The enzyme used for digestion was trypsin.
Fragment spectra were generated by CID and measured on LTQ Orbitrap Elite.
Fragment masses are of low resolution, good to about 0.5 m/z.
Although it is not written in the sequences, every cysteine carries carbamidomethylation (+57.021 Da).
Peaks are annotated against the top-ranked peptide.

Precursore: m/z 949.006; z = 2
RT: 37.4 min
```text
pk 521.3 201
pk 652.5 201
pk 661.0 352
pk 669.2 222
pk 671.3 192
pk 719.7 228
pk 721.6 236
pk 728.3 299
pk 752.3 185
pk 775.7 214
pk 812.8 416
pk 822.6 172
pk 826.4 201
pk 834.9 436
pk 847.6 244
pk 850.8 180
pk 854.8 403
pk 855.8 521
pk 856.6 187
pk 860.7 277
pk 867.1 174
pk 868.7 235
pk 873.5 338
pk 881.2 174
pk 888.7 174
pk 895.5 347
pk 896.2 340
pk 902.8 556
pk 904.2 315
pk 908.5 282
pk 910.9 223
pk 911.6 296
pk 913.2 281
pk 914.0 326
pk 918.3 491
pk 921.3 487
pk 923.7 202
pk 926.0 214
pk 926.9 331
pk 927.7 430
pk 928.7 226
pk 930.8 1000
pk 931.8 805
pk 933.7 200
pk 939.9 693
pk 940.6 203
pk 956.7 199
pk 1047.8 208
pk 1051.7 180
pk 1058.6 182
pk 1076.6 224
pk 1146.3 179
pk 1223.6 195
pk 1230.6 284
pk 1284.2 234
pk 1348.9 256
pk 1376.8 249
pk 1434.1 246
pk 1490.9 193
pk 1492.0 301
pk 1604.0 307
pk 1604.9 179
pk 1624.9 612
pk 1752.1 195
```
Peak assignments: 521.3 = y(5), 721.6 = y(7), 728.3 = y(15)^2+, 822.6 = y(8), 873.5 = b(9), 923.7 = y(9), 939.9 = prec-H2O^2+, 1058.6 = b(11)-NH3, 1376.8 = b(14), 1490.9 = b(16), 1604.0 = b(17), 1604.9 = b(17) iso1
Leading candidate: GIRDATSATTTTSLGGLFK [99%]
Molecular formula: C81H137N23O29
Calculated mass: 1895.9953 Da
Cleavages seen: 8 of 18
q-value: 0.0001
Measured neutral mass: 1895.997 Da